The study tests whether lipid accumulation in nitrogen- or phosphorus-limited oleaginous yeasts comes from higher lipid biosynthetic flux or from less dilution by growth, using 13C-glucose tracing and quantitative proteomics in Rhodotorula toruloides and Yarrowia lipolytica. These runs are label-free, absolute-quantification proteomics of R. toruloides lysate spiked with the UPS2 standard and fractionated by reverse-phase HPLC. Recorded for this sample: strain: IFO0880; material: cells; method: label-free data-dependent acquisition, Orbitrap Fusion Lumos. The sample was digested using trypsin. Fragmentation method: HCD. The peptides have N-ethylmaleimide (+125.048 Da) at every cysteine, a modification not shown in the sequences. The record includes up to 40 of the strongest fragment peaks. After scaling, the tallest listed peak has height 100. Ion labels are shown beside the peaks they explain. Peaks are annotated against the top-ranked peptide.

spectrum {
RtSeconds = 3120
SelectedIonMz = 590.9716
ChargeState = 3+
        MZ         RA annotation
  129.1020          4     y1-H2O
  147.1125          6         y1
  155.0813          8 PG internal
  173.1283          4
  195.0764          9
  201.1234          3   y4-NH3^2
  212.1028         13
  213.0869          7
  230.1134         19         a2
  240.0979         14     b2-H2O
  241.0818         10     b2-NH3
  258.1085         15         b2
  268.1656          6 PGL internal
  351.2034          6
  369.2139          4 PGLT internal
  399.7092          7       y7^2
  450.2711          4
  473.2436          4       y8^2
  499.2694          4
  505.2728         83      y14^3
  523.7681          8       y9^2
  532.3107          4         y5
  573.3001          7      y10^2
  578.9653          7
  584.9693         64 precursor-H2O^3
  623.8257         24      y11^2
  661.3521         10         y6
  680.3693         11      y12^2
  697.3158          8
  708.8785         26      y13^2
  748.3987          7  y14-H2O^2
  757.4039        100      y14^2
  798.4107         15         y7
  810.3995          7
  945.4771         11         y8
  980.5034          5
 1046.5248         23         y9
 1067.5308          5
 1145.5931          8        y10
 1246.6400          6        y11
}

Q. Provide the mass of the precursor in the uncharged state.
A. Result 1769.893 Da; calc: (m/z − 1.00728) × 3.

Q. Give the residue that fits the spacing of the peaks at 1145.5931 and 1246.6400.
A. The step is 101.0469; threonine (T) has residue mass 101.0477 and matches it.

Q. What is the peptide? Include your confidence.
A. QEPGLTVTFHENTGLK [firm, 99%]